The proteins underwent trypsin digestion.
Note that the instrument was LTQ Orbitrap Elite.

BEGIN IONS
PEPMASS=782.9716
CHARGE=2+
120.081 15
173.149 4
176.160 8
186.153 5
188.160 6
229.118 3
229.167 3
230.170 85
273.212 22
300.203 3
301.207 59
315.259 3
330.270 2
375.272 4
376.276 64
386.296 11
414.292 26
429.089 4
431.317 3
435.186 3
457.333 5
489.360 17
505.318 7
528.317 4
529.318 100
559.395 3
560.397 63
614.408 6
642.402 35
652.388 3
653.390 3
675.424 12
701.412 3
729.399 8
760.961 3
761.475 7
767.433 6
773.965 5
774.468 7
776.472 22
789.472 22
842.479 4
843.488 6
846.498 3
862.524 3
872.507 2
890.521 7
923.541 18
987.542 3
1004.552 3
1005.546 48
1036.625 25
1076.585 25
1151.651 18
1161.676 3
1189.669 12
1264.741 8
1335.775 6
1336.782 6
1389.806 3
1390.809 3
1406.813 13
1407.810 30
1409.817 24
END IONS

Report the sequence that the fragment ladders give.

The 2+ precursor at m/z 782.9716 corresponds to a neutral mass of 1563.929 Da.

y ions: C-terminus first, starting mass water plus a proton (19.018):
y1 376.276: +357.258 = K(+229.16)
y2 489.360: +113.084 = L/I
y3 560.397: +71.037 = A
y4 675.424: +115.027 = D
y5 776.472: +101.048 = T
y6 923.541: +147.069 = F
y7 1036.625: +113.084 = L/I
y8 1151.651: +115.026 = D
y9 1264.741: +113.090 = L/I
Difference between MH+ and the last y ion: 300.19 = A with the terminal +229.16

In the b series, reading runs from the N-terminus and begins at a proton (1.007):
b1 301.207: +300.200 = A with the terminal +229.16
b2 414.292: +113.085 = L/I
b3 529.318: +115.026 = D
b4 642.402: +113.084 = L/I
b5 789.472: +147.070 = F
b6 890.521: +101.049 = T
b7 1005.546: +115.025 = D
b8 1076.585: +71.039 = A
b9 1189.669: +113.084 = L/I
From the last b ion up to MH+ less water: 357.26 = K(+229.16)

It matches (tmt)-AIDLFTDAIK(tmt), which is 1563.928 Da by calculation. The steps do not tell L from I, so the letters chosen there are not shown by the ladders.

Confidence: 99%
Matched peaks: y1 376.276, y2 489.360, y3 560.397, y4 675.424, y5 776.472, y6 923.541, y7 1036.625, y8 1151.651, y9 1264.741, b1 301.207, b2 414.292, b3 529.318, b4 642.402, b5 789.472, b6 890.521, b7 1005.546, b8 1076.585, b9 1189.669, b6-H2O 872.507, b7-H2O 987.542, a1 273.212, a2 386.296, a4 614.408, a5 761.475, a6 862.524, a9 1161.676, parent-H2O²⁺ 773.965, internal ID 229.118, internal FTDA 435.186, imm F 120.081, intact tag 230.170, parent-H2O²⁺ isotope 774.468